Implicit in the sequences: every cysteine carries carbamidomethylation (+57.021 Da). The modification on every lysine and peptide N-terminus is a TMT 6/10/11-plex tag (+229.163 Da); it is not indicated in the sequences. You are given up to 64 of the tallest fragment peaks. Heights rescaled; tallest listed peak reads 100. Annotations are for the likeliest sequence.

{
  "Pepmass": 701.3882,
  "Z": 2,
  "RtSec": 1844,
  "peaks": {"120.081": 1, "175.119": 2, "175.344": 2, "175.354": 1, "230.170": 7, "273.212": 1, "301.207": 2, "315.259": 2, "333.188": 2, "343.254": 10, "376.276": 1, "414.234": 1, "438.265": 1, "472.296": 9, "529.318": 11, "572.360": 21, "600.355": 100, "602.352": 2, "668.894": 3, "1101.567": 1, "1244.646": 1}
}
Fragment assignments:
* 120.08 = imm F
* 175.12 = y1
* 230.17 = intact tag
* 273.21 = a1
* 301.21 = b1
* 333.19 = y3
* 414.23 = b5++
* 438.27 = b2
* 1101.57 = y9
Rank 1: AHLFELEASR
ID confidence: 0.90
Chemical formula: C60[13C]4H101N16[15N]O18 | Calculated mass: 1400.7615 Da | Explained intensity: 10% | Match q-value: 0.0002 | Protein match: HlyD family efflux transporter periplasmic adaptor subunit (DQK91_13225, A0A6P1ZES9) | Protein positions: 293-302 | Order not fixed by the main ion series: L3-E5, L6-E7, A8-S9

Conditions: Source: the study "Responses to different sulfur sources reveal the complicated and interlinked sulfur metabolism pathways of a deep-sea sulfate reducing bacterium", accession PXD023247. The sample is from Oceanidesulfovibrio marinus. Recorded for this sample: run type: fraction series; strain: CS1; material: cells. The proteins were cleaved with trypsin. Fragment spectra were generated by HCD and measured on Q Exactive Plus.